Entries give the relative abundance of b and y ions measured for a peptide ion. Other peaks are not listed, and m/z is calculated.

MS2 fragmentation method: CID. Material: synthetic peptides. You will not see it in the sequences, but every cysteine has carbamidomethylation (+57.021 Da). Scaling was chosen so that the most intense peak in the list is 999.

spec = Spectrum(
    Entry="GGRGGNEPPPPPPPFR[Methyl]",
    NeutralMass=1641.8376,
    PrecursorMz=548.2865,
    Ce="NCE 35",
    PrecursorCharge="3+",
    data=[(189.1346,30,"y1+"),(314.1843,20,"y5++"),(314.6435,10,"b7++"),(328.1728,20,"b4+"),(336.2030,210,"y2+"),(362.7107,250,"y6++"),(385.1942,20,"b5+"),(411.6963,829,"b9++"),(433.2558,20,"y3+"),(459.7634,450,"y8++"),(460.2227,829,"b10++"),(499.2372,60,"b6+"),(508.2898,999,"y9++"),(508.7491,549,"b11++"),(530.3085,260,"y4+"),(557.2755,20,"b12++"),(605.8018,20,"b13++"),(627.3613,140,"y5+"),(628.2798,589,"b7+"),(629.8326,10,"y11++"),(654.3282,30,"b14++"),(686.8541,30,"y13++"),(724.4141,400,"y6+"),(725.3325,360,"b8+"),(727.8624,60,"b15++"),(764.9046,40,"y14++"),(793.4153,10,"y15++"),(821.4669,290,"y7+"),(822.3853,210,"b9+"),(918.5196,60,"y8+"),(919.4380,30,"b10+")]
)

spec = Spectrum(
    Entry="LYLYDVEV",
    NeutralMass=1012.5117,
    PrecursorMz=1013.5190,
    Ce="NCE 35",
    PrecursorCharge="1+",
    data=[(346.1973,20,"y3+"),(390.2387,50,"b3+"),(461.2242,40,"y4+"),(553.3021,50,"b4+"),(624.2875,100,"y5+"),(668.3290,200,"b5+"),(737.3716,100,"y6+"),(767.3974,999,"b6+"),(896.4400,999,"b7+")]
)

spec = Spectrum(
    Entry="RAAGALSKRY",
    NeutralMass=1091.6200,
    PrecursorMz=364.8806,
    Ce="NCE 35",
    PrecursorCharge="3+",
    data=[(233.6423,20,"y3++"),(270.6663,10,"b6++"),(277.1583,320,"y4++"),(299.1826,20,"b3+"),(314.1823,30,"b7++"),(333.7003,190,"y5++"),(338.1823,80,"y2+"),(356.2041,180,"b4+"),(427.2412,999,"b5+"),(433.2481,20,"y8++"),(456.2803,50,"b9++"),(466.2773,270,"y3+"),(468.7667,30,"y9++"),(540.3253,210,"b6+"),(553.3093,739,"y4+"),(627.3573,30,"b7+"),(666.3933,60,"y5+")]
)